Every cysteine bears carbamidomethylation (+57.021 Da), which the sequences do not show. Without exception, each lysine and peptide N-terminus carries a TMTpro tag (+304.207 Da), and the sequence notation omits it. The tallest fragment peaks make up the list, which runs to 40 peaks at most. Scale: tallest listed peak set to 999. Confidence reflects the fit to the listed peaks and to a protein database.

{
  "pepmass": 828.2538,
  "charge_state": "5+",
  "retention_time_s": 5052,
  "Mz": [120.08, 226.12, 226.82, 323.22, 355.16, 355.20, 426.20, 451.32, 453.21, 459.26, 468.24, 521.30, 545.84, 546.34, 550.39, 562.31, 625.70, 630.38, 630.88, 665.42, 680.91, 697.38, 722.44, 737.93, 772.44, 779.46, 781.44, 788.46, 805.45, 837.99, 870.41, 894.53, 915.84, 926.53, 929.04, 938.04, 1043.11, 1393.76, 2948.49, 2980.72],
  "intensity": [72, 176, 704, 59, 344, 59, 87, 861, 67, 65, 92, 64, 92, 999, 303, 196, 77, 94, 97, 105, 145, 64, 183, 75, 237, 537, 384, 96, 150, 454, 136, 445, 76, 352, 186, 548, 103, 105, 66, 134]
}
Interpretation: DAAPKPATGGSLLSPLGSQGMQAPQEIFGGDVK (prob. 99%)
Formula: C164[13C]21H301N41[15N]6O56S | Precursor error: -1.7 ppm | Explained intensity: 80% | Taxon: Bdellovibrio bacteriovorus | Order taken from the database: D1-A3, P4-K5, P6-A7, P15-L16, G17-A23, P24-I27
Explained peaks:
120.08 → imm F
226.12 → int PQ
355.16 → int PQE
355.20 → int SPLG
426.20 → int APQE
451.32 → y1+
468.24 → int PQEI
546.34 → b5++
550.39 → y2+
562.31 → b3+
630.38 → b7++
630.88 → b7++ isotope
665.42 → y3+
680.91 → b8++
697.38 → y10++
722.44 → y4+
737.93 → b10++
772.44 → b11-H2O++
779.46 → y5+
781.44 → b11++
837.99 → b12++
894.53 → b13++
926.53 → y6+
929.04 → b14-H2O++
938.04 → b14++
1043.11 → b16++
1393.76 → y10+

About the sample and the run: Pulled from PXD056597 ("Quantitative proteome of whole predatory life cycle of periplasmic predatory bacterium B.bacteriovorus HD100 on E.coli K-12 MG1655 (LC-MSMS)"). The sample under study is from Bdellovibrio bacteriovorus HD100. Peptides were produced with trypsin as the protease. Run on Orbitrap Fusion Lumos.